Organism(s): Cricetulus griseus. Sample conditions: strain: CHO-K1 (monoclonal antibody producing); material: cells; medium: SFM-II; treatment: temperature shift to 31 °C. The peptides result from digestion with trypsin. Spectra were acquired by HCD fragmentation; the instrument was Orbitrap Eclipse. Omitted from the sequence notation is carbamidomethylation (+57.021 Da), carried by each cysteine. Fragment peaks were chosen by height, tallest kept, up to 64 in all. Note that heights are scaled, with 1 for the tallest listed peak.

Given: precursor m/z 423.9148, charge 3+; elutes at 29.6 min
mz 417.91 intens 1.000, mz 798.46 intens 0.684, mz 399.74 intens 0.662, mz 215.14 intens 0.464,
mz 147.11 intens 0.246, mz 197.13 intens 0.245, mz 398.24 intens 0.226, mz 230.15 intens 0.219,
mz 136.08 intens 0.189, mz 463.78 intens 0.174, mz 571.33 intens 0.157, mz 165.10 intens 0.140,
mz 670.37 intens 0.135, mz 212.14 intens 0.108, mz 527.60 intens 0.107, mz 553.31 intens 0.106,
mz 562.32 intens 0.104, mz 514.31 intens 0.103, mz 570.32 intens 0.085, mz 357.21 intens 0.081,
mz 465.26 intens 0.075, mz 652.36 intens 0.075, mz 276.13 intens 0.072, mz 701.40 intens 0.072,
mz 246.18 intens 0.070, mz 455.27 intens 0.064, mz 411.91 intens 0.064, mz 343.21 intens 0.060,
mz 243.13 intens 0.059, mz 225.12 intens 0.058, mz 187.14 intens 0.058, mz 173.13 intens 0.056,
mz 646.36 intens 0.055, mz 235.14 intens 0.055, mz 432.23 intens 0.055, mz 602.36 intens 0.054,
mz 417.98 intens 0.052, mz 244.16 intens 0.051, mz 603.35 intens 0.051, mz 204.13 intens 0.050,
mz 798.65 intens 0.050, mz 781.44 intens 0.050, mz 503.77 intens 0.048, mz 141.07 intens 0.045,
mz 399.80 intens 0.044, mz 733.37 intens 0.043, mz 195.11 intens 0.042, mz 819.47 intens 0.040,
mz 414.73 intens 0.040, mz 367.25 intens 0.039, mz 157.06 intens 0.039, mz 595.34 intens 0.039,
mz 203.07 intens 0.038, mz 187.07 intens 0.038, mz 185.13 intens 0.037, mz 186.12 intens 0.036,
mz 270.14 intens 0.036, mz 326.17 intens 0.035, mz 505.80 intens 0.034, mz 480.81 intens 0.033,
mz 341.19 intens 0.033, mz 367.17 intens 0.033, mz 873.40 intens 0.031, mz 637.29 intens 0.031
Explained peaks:
  147.11 y1
  204.13 y2
  432.23 y4
  798.46 y7
  399.74 y7^2
  463.78 y8^2
  514.31 y9^2
  343.21 y9^3
  243.13 b2
  562.32 b10^2
  186.12 y2-H2O
  781.44 y7-NH3
  455.27 y8-NH3^2
  225.12 b2-H2O
  326.17 b3-H2O
  553.31 b10-H2O^2
  215.14 a2
  417.91 parent-H2O^3
  212.14 internal-TK-H2O
  230.15 internal-TK
  367.25 internal-PLR
  652.36 internal-PLRPMG
Match: EITKPLRPMGK
Estimated confidence: 0.99
Also possible: none found
Molecular formula: C56H100N16O15S | Precursor error: -3.9 ppm | Bond coverage: 6 of 10 | Order taken from the database: E1-I2, P5-R7, P8-M9